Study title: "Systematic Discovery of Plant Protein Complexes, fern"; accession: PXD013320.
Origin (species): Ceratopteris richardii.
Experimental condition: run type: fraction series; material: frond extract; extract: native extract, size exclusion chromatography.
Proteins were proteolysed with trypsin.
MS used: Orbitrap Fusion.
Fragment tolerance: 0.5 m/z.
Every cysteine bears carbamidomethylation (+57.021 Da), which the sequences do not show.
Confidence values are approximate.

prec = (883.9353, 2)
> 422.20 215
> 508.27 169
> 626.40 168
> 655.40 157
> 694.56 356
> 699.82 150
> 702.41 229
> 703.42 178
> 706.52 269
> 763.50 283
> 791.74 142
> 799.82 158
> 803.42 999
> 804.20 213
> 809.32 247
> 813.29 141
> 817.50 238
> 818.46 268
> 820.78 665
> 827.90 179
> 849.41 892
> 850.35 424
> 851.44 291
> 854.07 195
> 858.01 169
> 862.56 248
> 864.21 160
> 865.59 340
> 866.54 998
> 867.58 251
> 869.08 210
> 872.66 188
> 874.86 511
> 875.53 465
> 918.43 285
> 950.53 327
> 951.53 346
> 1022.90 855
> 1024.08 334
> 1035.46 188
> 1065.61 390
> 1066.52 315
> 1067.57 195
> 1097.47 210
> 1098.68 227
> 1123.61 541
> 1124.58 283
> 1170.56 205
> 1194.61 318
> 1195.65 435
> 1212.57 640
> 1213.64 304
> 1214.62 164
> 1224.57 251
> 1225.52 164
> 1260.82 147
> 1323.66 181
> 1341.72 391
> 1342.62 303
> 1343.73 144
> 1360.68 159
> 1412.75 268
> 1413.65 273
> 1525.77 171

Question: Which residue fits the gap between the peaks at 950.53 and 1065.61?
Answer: For a gap of 115.08, the match is aspartate (D), with residue mass 115.03.

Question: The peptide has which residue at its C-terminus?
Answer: K, that is, lysine.

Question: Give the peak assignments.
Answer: 422.20 y(4), 702.41 b(6), 763.50 y(15) 2+, 817.50 b(7), 849.41 y(9), 850.35 y(9) iso1, 874.86 prec-H2O 2+, 918.43 b(8), 950.53 y(10), 1065.61 y(11), 1066.52 y(11) iso1, 1212.57 y(12), 1213.64 y(12) iso1, 1323.66 y(13)-H2O, 1341.72 y(13), 1342.62 y(13) iso1, 1412.75 y(14), 1413.65 y(14) iso1, 1525.77 y(15)

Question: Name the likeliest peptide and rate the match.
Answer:
1. LQLAEFDTPSGSVGMSK [0.99]

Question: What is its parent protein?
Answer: BURP domain-containing protein (KP509_10G058900, A0A8T2U2F0), residues 153 to 169; it is shared, with other genes numbering 1.

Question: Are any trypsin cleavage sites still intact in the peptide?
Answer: No, none.